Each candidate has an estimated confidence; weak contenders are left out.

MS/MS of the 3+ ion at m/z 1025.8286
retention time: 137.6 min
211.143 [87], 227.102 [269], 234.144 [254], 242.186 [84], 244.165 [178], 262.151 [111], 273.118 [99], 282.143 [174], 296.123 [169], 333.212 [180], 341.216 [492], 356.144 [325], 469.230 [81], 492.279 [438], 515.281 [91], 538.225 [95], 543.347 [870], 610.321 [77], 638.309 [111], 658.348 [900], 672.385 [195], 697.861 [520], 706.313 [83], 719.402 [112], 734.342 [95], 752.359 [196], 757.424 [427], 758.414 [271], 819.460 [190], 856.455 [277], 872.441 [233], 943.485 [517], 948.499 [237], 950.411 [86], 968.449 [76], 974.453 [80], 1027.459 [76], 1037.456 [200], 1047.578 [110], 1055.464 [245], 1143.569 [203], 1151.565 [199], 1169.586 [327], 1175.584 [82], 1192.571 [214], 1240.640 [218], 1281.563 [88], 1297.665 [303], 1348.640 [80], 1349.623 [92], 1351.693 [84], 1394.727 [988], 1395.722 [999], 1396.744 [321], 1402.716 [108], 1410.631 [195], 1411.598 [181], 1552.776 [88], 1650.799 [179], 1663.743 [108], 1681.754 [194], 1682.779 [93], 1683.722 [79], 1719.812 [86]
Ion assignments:
262.151	y2 +SR
658.348	y6
757.424	y7 +V
872.441	y8 +D
943.485	y9 +A
1240.640	y12 +PSL
1297.665	y13 +G
1394.727	y14 +P
697.861	y14++
1552.776	y16 +GT
538.225	b5
752.359	b7 +TI
968.449	b9 +SE
1055.464	b10 +S
1281.563	b12 +PE
1681.754	b16
734.342	b7-H2O
950.411	b9-H2O
1037.456	b10-H2O
1663.743	b16-H2O
356.144	int(PEE)
469.230	int(PEEL)
1395.722	y14 M+1
Top hit: EN[+0.9840]GHVTISESPEELGTPGPSLADVPGLESR [strong]
Formula: C130H207N35O51 | Monoisotopic mass: 3074.4680 Da | Precursor error: -1.3 ppm | Matched intensity: 48% | Backbone bonds with an ion: 14 of 29 | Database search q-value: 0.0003 | Neutral mass: 3074.464 Da | Residues whose order the peaks leave open: E1-V5, T6-I7, S8-E9, P11-E12, E13-L14, G15-T16, P19-L21, P25-E28, S29-R30

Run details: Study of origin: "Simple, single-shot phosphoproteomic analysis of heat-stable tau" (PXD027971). Species in the dataset: Macaca mulatta and Rattus norvegicus. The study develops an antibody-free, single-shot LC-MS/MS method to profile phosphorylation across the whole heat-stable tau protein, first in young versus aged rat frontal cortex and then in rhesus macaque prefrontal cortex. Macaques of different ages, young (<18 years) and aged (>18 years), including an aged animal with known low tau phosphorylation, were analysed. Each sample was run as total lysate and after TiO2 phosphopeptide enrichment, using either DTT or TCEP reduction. Sample conditions: material: dorsolateral prefrontal cortex; time: 19.5 years of age; age group: aged, low tau phosphorylation; extract: heat-stable fraction, TiO2 phosphopeptide enrichment. Proteins were digested with trypsin. The experiment used Q Exactive as its mass spectrometer.